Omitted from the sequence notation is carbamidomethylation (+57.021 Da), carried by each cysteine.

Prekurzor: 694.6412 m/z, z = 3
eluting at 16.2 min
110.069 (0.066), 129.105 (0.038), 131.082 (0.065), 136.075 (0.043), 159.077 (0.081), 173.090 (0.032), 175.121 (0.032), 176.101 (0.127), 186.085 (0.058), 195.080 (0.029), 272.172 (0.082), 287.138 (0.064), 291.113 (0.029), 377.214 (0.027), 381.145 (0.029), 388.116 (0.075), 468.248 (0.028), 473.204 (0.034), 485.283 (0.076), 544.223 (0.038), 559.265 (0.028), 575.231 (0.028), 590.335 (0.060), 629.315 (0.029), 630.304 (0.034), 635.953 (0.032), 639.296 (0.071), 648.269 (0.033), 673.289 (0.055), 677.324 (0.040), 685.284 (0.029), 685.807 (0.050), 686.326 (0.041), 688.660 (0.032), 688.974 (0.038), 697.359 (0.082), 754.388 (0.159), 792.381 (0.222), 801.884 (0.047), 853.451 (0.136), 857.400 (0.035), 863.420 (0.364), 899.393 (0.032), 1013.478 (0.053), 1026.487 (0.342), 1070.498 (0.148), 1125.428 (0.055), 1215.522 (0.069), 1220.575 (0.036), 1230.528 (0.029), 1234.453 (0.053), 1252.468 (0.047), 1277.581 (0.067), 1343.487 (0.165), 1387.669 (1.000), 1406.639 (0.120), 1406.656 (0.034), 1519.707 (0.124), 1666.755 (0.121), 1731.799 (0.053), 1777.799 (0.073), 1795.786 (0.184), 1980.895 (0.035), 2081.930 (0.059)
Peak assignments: 175.121 y1 +R, 377.214 y3 +TT, 590.335 y5 +NV, 792.381 y7 +SD, 863.420 y8 +A, 1026.487 y9 +Y, 1220.575 y11 +GH, 1277.581 y12 +G, 639.296 y12++, 1406.639 y13 +E, 1519.707 y14 +I, 1666.755 y15 +M[+15.9949], 1795.786 y16 +E, 1980.895 y18 +GQ, 159.077 b2 +TG, 287.138 b3 +Q, 630.304 y12-H2O++, 1731.799 y16-CH4SO, 1777.799 y16-H2O, 131.082 a2, 688.974 precursor-NH3+++, 2081.930 precursor, 110.069 imm H, 136.075 imm Y
Suggested sequence: TGQEM[+15.9949]IEGGHYASDNVTTR, 99%
Modified residues: oxidation on M5
Formula: C84H132N26O34S
Calculated mass: 2080.9120 Da
Mass error: -4.9 ppm
Bonds covered: 14 of 18
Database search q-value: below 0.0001
Species: Homo sapiens
Measured neutral mass: 2080.902 Da
Order not fixed by the main ion series: G9-H10, S13-D14, N15-V16

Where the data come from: The study covers Homo sapiens and Trypanosoma cruzi cruzi. The proteins underwent trypsin digestion. Spectra were acquired on TripleTOF 6600.